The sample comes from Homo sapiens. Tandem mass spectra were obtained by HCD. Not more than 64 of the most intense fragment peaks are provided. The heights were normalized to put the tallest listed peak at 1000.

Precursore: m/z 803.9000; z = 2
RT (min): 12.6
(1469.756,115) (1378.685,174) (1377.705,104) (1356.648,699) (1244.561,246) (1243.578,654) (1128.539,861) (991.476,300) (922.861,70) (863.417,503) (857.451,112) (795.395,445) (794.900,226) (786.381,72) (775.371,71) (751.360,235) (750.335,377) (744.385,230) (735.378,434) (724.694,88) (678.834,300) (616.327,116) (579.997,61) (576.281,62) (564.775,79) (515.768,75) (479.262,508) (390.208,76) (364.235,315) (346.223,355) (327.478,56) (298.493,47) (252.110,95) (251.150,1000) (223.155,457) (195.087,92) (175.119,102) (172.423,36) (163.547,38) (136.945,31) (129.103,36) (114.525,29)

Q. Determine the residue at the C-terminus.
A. Arginine, written R.

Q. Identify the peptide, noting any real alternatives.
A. HLIDHQISSGENTR [confident, 99%]

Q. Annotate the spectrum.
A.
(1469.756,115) [y13] (1378.685,174) [?] (1377.705,104) [?] (1356.648,699) [y12] (1244.561,246) [?] (1243.578,654) [y11] (1128.539,861) [y10] (991.476,300) [y9] (922.861,70) [?] (863.417,503) [y8] (857.451,112) [b7] (795.395,445) [p-NH3++] (794.900,226) [p-H2O++] (786.381,72) [?] (775.371,71) [?] (751.360,235) [?] (750.335,377) [y7] (744.385,230) [b6] (735.378,434) [y13++] (724.694,88) [?] (678.834,300) [y12++] (616.327,116) [b5] (579.997,61) [?] (576.281,62) [y5] (564.775,79) [y10++] (515.768,75) [?] (479.262,508) [b4] (390.208,76) [y3] (364.235,315) [b3] (346.223,355) [b3-H2O] (327.478,56) [?] (298.493,47) [?] (252.110,95) [?] (251.150,1000) [b2] (223.155,457) [a2] (195.087,92) [?] (175.119,102) [y1] (172.423,36) [?] (163.547,38) [?] (136.945,31) [?] (129.103,36) [?] (114.525,29) [?]

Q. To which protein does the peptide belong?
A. SR-related and CTD-associated factor 8 (SCAF8, Q9UPN6), residues 772 to 785.

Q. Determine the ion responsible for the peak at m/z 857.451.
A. The signal at m/z 857.451 is annotated b7: the first 7 residues (HLIDHQI), charge 1+.

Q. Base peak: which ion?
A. m/z 251.150 represents b2, namely the first 2 residues (HL), charge 1+.